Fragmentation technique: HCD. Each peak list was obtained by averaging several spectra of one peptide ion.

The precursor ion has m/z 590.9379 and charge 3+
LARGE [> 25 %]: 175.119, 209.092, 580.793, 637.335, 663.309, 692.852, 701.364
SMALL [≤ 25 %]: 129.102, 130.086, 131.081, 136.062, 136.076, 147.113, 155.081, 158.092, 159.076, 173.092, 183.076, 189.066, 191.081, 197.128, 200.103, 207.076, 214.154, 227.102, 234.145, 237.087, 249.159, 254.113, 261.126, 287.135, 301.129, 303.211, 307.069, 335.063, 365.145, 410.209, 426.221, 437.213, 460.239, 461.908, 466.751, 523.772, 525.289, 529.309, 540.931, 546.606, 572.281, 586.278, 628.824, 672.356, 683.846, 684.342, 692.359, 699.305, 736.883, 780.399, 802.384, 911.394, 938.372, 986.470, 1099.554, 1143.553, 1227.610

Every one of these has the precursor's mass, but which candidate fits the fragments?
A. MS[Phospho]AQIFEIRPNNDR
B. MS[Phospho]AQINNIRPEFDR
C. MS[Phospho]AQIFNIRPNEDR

B.

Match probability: 99%
Marked peaks: 158.092 y1-NH3+, 175.119 y1+, 200.103 int AQ, 209.092 int PE-H2O, 227.102 int PE, 410.209 y6++, 437.213 y3+, 466.751 y7++, 523.772 y8++, 572.281 y9-NH3++, 580.793 y9++, 628.824 y10-NH3++, 637.335 y10++, 663.309 y5+, 692.852 y11-NH3++, 701.364 y11++, 736.883 y12++, 802.384 y6-NH3+, 1143.553 y9-NH3+